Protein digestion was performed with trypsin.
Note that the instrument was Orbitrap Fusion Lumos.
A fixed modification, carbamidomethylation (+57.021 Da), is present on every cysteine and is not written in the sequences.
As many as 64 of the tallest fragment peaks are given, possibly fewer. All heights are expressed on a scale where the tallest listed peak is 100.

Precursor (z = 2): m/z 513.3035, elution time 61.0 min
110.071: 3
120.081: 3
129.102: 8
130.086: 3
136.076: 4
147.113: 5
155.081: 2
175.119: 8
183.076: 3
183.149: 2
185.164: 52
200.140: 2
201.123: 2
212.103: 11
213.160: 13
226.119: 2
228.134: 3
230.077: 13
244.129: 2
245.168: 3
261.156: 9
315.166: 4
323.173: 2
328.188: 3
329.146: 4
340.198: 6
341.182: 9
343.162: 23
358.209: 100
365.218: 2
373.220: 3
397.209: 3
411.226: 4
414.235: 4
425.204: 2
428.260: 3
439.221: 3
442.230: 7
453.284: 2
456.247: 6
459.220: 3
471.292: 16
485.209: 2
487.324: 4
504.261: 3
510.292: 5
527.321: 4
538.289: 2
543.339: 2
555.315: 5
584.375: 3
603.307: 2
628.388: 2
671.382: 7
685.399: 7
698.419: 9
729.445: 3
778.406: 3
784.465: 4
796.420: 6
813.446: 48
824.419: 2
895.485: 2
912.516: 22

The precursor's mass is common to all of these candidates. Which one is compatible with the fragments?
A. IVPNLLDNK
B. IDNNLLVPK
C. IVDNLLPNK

Choice C (IVDNLLPNK). Matched fragment ions of the b and y series: 5 for A, 3 for B and 12 for C.

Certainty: 99%
Fragment assignments: 129.10 [y(1)-H2O], 130.09 [y(1)-NH3], 147.11 [y(1)], 185.16 [a(2)], 200.14 [NL-CO internal], 212.10 [PN internal], 213.16 [b(2)], 228.13 [NL internal], 230.08 [DN internal], 244.13 [y(2)-NH3], 261.16 [y(2)], 328.19 [b(3)], 329.15 [VDN internal], 340.20 [y(3)-H2O], 341.18 [y(3)-NH3], 343.16 [DNL internal], 358.21 [y(3)], 414.24 [a(4)], 425.20 [b(4)-NH3], 442.23 [b(4)], 453.28 [y(4)-H2O], 456.25 [DNLL internal], 471.29 [y(4)], 527.32 [a(5)], 538.29 [b(5)-NH3], 555.32 [b(5)], 584.38 [y(5)], 698.42 [y(6)], 796.42 [y(7)-NH3], 813.45 [y(7)], 895.49 [y(8)-NH3], 912.52 [y(8)]